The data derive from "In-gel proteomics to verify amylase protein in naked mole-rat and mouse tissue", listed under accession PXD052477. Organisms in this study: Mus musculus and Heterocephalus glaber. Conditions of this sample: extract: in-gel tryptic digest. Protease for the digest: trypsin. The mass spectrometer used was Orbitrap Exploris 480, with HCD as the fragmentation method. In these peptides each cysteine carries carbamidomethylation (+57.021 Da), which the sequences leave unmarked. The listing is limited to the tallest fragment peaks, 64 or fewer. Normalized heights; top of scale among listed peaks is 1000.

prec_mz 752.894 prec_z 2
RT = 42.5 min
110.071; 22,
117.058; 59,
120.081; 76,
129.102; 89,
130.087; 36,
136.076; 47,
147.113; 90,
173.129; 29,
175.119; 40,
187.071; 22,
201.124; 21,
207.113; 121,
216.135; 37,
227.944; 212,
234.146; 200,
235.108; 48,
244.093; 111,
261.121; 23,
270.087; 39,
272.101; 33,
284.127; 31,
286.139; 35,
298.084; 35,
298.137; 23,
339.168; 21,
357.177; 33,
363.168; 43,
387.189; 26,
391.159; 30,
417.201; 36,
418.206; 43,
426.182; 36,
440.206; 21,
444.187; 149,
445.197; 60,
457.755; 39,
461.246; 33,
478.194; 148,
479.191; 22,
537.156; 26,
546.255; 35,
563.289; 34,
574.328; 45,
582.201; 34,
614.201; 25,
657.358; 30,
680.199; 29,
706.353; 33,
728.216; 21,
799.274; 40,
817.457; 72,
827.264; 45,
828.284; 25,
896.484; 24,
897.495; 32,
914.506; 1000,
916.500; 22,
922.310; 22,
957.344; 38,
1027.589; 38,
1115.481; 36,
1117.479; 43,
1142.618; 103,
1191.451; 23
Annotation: 120.08 imm. F, 175.12 y1+, 207.11 a2+, 235.11 b2+, 244.09 internal-QD, 357.18 internal-QDL, 363.17 b3+, 391.16 internal-FQD, 457.76 y9++, 461.25 y4+, 478.19 b4+, 574.33 y5+, 817.46 y8+, 914.51 y9+, 1027.59 y10+, 1142.62 y11+
Call: SFQDLPGSVLAQSR
Estimated confidence: 99%
Other possibilities: nothing close
PTMs: none
Chemical formula: C65H105N19O22
Monoisotopic mass: 1503.7682 Da
Matched intensity: 48%
Bonds covered: 8 of 13
Order taken from the database: S1-F2, G7-V9, A11-S13